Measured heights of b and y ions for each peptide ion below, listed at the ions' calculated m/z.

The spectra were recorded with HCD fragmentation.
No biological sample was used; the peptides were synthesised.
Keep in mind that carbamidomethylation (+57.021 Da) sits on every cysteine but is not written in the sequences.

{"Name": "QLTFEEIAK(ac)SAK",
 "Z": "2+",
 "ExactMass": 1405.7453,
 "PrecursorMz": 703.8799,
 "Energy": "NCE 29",
 "peaks": {"147.11": [80, "y1"], "218.15": [60, "y2"], "242.15": [340, "b2"], "305.18": [250, "y3"], "343.20": [150, "b3"], "475.29": [240, "y4"], "532.78": [70, "y9^2"], "546.32": [430, "y5"], "583.31": [30, "y10^2"], "619.31": [20, "b5"], "659.41": [370, "y6"], "748.35": [20, "b6"], "788.45": [589, "y7"], "861.44": [40, "b7"], "917.49": [729, "y8"], "1064.56": [549, "y9"], "1165.61": [999, "y10"], "1278.69": [60, "y11"]}}

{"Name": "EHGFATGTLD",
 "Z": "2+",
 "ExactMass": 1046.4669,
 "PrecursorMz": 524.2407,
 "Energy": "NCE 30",
 "peaks": {"134.04": [172, "y1"], "247.13": [612, "y2"], "267.11": [140, "b2"], "324.13": [75, "b3"], "401.18": [107, "b8^2"], "471.20": [97, "b4"], "542.24": [204, "b5"], "643.28": [161, "b6"], "700.30": [193, "b7"], "801.35": [999, "b8"]}}

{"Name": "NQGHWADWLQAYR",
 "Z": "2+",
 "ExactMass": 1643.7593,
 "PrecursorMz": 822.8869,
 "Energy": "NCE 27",
 "peaks": {"175.12": [150, "y1"], "243.11": [300, "b2"], "300.13": [80, "b3"], "338.18": [120, "y2"], "437.19": [569, "b4"], "537.28": [110, "y4"], "623.27": [330, "b5"], "650.36": [150, "y5"], "673.33": [470, "y10^2"], "694.31": [150, "b6"], "701.84": [539, "y11^2"], "765.87": [220, "y12^2"], "809.33": [270, "b7"], "836.44": [539, "y6"], "951.47": [390, "y7"], "995.41": [150, "b8"], "1022.51": [929, "y8"], "1108.50": [130, "b9"], "1208.58": [999, "y9"], "1236.55": [150, "b10"], "1345.64": [140, "y10"], "1402.67": [280, "y11"], "1470.65": [100, "b12"]}}

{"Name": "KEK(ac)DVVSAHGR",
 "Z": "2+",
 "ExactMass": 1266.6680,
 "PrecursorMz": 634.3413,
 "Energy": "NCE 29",
 "peaks": {"232.14": [230, "y2"], "369.20": [230, "y3"], "428.25": [200, "b3"], "440.24": [190, "y4"], "505.77": [300, "y9^2"], "527.27": [559, "y5"], "543.28": [190, "b4"], "570.29": [440, "y10^2"], "626.34": [999, "y6"], "642.35": [100, "b5"], "725.41": [470, "y7"], "741.41": [100, "b6"], "840.43": [559, "y8"], "1010.54": [599, "y9"], "1036.54": [70, "b9"], "1139.58": [519, "y10"]}}

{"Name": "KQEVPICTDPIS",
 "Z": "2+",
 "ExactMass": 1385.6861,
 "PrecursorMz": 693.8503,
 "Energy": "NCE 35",
 "peaks": {"106.05": [10, "y1"], "219.13": [70, "y2"], "257.16": [110, "b2"], "316.19": [549, "y3"], "348.21": [30, "b6^2"], "386.20": [130, "b3"], "428.22": [30, "b7^2"], "431.21": [60, "y4"], "485.27": [999, "b4"], "536.26": [20, "b9^2"], "582.32": [100, "b5"], "584.79": [30, "b10^2"], "695.41": [509, "b6"], "855.44": [130, "b7"], "902.43": [100, "y8"], "956.49": [60, "b8"], "1071.51": [679, "b9"]}}

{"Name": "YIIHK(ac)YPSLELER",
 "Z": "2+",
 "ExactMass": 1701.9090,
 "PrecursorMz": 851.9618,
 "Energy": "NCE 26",
 "peaks": {"175.12": [80, "y1"], "277.15": [160, "b2"], "417.25": [50, "y3"], "527.30": [210, "b4"], "546.29": [20, "y4"], "657.35": [999, "y10^2"], "697.40": [420, "b5"], "713.89": [639, "y11^2"], "746.40": [10, "y6"], "770.43": [60, "y12^2"], "843.46": [669, "y7"], "860.47": [380, "b6"], "1006.52": [709, "y8"], "1176.63": [529, "y9"], "1286.68": [40, "b10"], "1313.68": [230, "y10"], "1426.77": [70, "y11"], "1528.80": [40, "b12"]}}

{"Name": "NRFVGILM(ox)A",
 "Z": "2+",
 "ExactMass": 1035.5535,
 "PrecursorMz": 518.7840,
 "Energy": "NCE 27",
 "peaks": {"237.09": [539, "y2"], "271.15": [20, "b2"], "344.20": [50, "b6^2"], "350.17": [250, "y3"], "400.74": [180, "b7^2"], "418.22": [40, "b3"], "474.26": [100, "b8^2"], "517.29": [160, "b4"], "520.28": [30, "y5"], "574.31": [110, "b5"], "687.39": [769, "b6"], "766.42": [10, "y7"], "800.48": [999, "b7"], "947.51": [20, "b8"]}}

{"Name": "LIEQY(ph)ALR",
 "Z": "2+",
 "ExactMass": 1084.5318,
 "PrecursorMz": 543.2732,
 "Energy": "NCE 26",
 "peaks": {"175.12": [130, "y1"], "227.18": [669, "b2"], "288.20": [90, "y2"], "356.22": [100, "b3"], "359.24": [100, "y3"], "365.67": [40, "y5^2"], "430.19": [240, "y6^2"], "484.28": [20, "b4"], "486.73": [240, "y7^2"], "602.27": [320, "y4"], "727.31": [20, "b5"], "730.33": [370, "y5"], "798.34": [40, "b6"], "859.37": [999, "y6"], "911.43": [10, "b7"], "972.46": [130, "y7"]}}

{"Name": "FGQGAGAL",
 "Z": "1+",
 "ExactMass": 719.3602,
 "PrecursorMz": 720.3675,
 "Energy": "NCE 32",
 "peaks": {"132.10": [184, "y1"], "203.14": [184, "y2"], "205.10": [449, "b2"], "260.16": [122, "y3"], "333.16": [999, "b3"], "388.22": [367, "y5"], "390.18": [571, "b4"], "461.21": [449, "b5"], "516.28": [245, "y6"], "518.24": [163, "b6"], "573.30": [184, "y7"], "589.27": [245, "b7"]}}